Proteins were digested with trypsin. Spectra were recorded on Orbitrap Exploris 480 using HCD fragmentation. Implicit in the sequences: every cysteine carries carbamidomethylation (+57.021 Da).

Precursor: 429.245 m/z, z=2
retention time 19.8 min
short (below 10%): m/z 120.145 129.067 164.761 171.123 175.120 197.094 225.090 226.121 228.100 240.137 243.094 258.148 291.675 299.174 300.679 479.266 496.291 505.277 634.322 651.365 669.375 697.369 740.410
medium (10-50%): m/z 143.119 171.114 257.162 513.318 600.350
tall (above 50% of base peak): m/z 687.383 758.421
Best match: VASSPQLR (confidence 0.99)
Modified residues: none
Chemical formula: C36H64N12O12
Theoretical neutral mass: 856.4767 Da
Explained intensity: 90%
Order taken from the database: P5-L7
Ions assigned: [(175.120, "y1"), (513.318, "y4"), (257.162, "y4++"), (600.350, "y5"), (300.679, "y5++"), (687.383, "y6"), (758.421, "y7"), (171.114, "b2"), (258.148, "b3"), (496.291, "y4-NH3"), (291.675, "y5-H2O++"), (669.375, "y6-H2O"), (740.410, "y7-H2O"), (240.137, "b3-H2O"), (143.119, "a2"), (226.121, "internal-PQ")]